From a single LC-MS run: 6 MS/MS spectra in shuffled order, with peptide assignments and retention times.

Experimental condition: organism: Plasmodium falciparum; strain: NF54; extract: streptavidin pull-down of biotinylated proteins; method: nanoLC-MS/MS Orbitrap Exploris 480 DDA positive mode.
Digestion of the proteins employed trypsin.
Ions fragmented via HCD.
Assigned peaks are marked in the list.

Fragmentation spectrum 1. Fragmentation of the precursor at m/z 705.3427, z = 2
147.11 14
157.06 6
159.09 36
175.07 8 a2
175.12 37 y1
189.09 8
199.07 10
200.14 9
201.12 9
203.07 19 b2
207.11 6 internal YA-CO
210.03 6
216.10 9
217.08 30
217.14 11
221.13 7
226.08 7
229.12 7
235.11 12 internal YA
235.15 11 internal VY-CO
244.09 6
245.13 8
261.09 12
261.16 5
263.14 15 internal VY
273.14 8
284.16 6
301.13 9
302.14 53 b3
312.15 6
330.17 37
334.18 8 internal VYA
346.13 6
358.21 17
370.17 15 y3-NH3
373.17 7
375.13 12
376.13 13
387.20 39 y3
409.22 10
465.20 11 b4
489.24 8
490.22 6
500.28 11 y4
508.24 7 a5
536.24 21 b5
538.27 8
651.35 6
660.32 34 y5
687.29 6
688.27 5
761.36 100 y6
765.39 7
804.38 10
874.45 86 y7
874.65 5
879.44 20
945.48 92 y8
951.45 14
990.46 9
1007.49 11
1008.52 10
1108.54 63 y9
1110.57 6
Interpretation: SDVYAITC[Carbamidomethyl]IPDR, probability 0.99
Recorded at 28.5 min

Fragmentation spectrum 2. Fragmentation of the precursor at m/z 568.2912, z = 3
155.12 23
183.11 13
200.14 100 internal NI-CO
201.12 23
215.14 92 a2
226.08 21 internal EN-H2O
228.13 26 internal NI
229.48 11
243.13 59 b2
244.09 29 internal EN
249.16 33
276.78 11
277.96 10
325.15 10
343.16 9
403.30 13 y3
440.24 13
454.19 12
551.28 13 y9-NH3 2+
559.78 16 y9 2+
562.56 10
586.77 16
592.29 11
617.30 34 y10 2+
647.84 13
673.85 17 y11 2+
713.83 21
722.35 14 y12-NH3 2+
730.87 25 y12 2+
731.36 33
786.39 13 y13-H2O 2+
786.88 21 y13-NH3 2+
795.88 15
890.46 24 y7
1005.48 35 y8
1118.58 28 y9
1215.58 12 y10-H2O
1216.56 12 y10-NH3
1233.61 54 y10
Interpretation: IENIDLDNEEDKKK, probability 0.99
Recorded at 18.8 min

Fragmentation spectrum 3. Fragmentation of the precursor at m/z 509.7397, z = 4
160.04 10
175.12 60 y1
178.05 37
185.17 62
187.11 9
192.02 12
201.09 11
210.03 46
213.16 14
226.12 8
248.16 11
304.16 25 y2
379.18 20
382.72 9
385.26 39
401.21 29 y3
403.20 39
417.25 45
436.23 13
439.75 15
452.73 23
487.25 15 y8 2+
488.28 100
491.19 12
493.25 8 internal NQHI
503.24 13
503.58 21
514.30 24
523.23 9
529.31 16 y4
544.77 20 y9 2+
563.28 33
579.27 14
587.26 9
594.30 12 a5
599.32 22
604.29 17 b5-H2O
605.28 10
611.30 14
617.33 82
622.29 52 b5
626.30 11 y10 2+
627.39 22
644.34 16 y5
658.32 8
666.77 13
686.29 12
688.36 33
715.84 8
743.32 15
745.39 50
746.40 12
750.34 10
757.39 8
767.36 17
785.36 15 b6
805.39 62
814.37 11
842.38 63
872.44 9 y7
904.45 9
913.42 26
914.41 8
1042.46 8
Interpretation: ENQHIYYDTDLDKPER, probability 0.99
Recorded at 20.5 min

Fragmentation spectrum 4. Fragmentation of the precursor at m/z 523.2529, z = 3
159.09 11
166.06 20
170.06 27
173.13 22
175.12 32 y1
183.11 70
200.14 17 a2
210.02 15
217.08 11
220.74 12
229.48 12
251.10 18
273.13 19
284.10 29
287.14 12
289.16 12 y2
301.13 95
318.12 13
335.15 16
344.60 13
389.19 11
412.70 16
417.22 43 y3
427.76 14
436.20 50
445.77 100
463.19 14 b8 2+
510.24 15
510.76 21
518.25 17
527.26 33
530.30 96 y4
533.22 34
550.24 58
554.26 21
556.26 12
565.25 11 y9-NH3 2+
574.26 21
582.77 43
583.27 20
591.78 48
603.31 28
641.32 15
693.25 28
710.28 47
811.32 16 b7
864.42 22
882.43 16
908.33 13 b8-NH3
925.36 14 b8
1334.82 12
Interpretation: NIHGC[Carbamidomethyl]DNNIIQNR, probability 0.99
Recorded at 17.6 min

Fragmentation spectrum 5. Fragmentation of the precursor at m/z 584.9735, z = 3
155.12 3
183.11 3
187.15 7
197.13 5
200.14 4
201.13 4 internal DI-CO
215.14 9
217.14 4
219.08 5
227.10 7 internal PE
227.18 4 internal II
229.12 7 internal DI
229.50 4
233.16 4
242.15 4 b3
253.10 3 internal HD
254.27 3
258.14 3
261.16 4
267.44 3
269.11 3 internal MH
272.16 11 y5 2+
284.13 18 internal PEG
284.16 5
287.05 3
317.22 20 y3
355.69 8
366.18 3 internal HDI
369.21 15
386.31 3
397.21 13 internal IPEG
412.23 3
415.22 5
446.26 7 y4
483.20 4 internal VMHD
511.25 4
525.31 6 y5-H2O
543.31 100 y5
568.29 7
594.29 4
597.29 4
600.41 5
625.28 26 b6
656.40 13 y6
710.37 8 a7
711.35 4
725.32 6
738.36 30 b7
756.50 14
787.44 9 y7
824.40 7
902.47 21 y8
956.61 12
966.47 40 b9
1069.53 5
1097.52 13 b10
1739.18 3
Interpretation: AAVMHDIIDMIPEGLK, probability 0.99
Recorded at 39.2 min

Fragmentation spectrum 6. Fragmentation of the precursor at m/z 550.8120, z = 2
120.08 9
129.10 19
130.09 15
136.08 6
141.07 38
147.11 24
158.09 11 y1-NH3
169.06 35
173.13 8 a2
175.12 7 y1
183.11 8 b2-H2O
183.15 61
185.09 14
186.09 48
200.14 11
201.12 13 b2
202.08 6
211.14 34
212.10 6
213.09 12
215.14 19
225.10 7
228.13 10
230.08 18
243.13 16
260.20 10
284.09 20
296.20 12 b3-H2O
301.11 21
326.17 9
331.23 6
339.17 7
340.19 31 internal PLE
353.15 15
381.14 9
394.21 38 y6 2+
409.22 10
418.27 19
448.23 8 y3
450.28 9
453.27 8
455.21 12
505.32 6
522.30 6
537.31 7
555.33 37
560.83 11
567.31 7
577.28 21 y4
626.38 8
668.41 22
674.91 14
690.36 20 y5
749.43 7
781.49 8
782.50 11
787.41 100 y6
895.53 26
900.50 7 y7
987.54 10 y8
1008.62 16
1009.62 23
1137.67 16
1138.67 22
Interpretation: LSLPLEIC[Carbamidomethyl]R, probability 0.99
Recorded at 34.4 min